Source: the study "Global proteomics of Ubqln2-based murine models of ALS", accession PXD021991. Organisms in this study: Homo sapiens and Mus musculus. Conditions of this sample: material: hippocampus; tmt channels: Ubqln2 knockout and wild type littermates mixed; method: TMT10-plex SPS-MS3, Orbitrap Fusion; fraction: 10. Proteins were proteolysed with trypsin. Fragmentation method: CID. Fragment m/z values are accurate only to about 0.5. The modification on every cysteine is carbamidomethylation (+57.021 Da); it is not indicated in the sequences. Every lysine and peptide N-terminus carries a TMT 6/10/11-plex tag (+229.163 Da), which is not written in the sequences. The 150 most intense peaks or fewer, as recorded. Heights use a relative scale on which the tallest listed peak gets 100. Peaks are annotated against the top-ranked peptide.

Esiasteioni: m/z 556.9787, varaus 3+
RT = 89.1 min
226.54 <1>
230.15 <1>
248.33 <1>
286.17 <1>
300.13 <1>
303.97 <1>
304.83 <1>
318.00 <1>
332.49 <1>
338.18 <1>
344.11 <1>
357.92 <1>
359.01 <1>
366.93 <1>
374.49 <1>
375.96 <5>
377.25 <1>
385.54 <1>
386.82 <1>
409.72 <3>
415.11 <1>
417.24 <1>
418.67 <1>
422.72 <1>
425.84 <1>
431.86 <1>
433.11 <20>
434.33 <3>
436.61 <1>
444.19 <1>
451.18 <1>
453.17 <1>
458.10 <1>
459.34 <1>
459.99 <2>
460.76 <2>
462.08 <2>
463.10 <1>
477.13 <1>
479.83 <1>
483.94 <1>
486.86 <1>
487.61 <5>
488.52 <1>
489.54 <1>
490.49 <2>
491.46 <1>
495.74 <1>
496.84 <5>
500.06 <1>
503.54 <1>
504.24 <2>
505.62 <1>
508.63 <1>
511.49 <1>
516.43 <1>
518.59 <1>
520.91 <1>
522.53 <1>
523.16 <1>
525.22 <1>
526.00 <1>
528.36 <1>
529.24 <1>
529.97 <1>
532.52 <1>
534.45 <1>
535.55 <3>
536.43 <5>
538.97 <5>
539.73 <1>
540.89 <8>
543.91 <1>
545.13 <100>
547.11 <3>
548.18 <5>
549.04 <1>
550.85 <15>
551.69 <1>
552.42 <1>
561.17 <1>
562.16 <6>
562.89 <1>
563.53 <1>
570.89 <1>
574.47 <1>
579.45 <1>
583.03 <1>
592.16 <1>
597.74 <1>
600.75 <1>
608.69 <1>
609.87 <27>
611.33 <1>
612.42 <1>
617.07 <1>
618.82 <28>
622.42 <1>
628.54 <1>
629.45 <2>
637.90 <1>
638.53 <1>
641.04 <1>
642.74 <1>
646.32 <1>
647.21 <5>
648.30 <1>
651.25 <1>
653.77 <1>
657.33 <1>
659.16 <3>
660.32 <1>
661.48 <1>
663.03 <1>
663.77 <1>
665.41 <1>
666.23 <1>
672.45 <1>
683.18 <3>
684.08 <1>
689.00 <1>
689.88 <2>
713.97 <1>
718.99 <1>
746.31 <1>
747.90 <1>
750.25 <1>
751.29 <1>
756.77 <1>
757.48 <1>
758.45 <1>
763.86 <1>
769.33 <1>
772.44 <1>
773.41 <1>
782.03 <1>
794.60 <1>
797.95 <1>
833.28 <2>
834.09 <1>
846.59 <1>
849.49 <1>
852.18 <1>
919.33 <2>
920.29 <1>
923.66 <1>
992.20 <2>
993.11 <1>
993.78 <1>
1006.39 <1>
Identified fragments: 433.11 (y2 +GK); 562.16 (y3 +E); 659.16 (b5); 618.82 (b10^2+); 647.21 (b11^2+ +G); 496.84 (y7-H2O^2+); 609.87 (b10-H2O^2+); 545.13 (b9-H2O^2+ or y3-NH3); 550.85 (prec-H2O^3+); 660.32 (b5 isotope)
Proposed sequence: ASSPSLFSTEGK (45%); alternatively FTSSPGLSTEGK (20%)
Observed mass: 1667.914 Da